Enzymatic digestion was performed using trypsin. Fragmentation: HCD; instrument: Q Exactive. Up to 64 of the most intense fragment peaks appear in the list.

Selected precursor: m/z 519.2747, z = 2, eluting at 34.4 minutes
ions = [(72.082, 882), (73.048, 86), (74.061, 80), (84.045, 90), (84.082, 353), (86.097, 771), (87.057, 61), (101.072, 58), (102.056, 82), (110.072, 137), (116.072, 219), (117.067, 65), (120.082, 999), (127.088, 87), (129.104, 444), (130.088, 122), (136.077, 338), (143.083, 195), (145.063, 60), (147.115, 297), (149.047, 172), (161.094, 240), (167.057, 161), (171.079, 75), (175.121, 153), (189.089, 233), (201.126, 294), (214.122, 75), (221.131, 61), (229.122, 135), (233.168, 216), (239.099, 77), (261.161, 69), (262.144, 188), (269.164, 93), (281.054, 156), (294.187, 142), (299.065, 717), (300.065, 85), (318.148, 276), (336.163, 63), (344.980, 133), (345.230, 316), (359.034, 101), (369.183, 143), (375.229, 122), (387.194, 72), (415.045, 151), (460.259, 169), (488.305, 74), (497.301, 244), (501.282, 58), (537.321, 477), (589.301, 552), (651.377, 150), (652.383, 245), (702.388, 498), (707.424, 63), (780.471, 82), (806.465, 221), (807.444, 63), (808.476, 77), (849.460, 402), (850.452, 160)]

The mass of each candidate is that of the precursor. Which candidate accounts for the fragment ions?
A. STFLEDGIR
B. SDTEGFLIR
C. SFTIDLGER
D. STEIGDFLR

Choice A, STFLEDGIR. Matched b and y ions per candidate: 7 for A, 1 for B, 3 for C and 3 for D.

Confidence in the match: confident
Peak labels: imm. T (74.06) | imm. E-H2O (84.05) | imm. L/I (86.10) | imm. E (102.06) | imm. F (120.08) | a2 (161.09) | b2-H2O (171.08) | y1 (175.12) | b2 (189.09) | b3-H2O (318.15) | b3 (336.16) | y3 (345.23) | y4 (460.26) | y5 (589.30) | y6 (702.39) | y7 (849.46)